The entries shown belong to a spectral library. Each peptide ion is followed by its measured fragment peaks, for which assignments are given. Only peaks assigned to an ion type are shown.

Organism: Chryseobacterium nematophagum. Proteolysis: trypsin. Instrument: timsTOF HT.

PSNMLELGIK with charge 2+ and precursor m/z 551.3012
(281.123,11) (b3-H2O)
(299.137,9) (b3)
(317.223,14) (y3)
(430.181,7) (b4)
(430.303,43) (y4)
(541.336,8) (y5-H2O)
(543.255,9) (b5)
(559.351,42) (y5)
(655.281,13) (b6-NH3)
(672.425,75) (y6)
(803.474,28) (y7)
(824.386,18) (b8-H2O)
(842.404,13) (b8)
(900.481,20) (y8-NH3)
(917.514,100) (y8)
(987.526,19) (y9-NH3)
(1004.546,91) (y9)
Posterior probability: 99%

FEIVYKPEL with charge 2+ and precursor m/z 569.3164
(213.160,5) (internal-IV)
(227.103,2) (internal-PE)
(243.136,3) (y2-H2O)
(249.125,26) (a2)
(277.117,50) (b2)
(292.164,43) (internal-YK)
(340.188,4) (y3-H2O)
(342.204,3) (internal-EIV)
(358.197,90) (y3)
(376.222,15) (internal-IVY)
(390.203,15) (b3)
(391.234,7) (internal-VYK)
(461.277,11) (a4)
(468.278,4) (y4-H2O)
(486.291,55) (y4)
(489.273,2) (b4)
(504.318,16) (internal-IVYK)
(505.266,4) (internal-EIVY)
(518.262,8) (internal-YKPE)
(649.357,92) (y5)
(730.411,13) (y6-H2O)
(748.424,100) (y6)
(843.498,10) (y7-H2O)
(861.507,87) (y7)
(877.484,2) (b7)
(990.548,16) (y8)
(1006.524,3) (b8)
Posterior probability: 99%

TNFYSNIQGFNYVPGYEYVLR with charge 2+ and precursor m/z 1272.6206
(550.334,1) (y4)
(613.255,1) (b5)
(679.378,5) (y5)
(823.367,4) (b7-NH3)
(840.382,6) (b7)
(899.456,2) (y7)
(951.418,1) (b8-NH3)
(968.443,3) (b8)
(996.516,39) (y8)
(1095.578,3) (y9)
(1172.524,1) (b10)
(1258.653,2) (y10)
(1372.692,3) (y11)
(1449.643,3) (b12)
(1548.718,3) (b13)
(1576.787,1) (y13)
(2019.013,3) (y17)
(2544.224,100) (precursor)
Posterior probability: 99%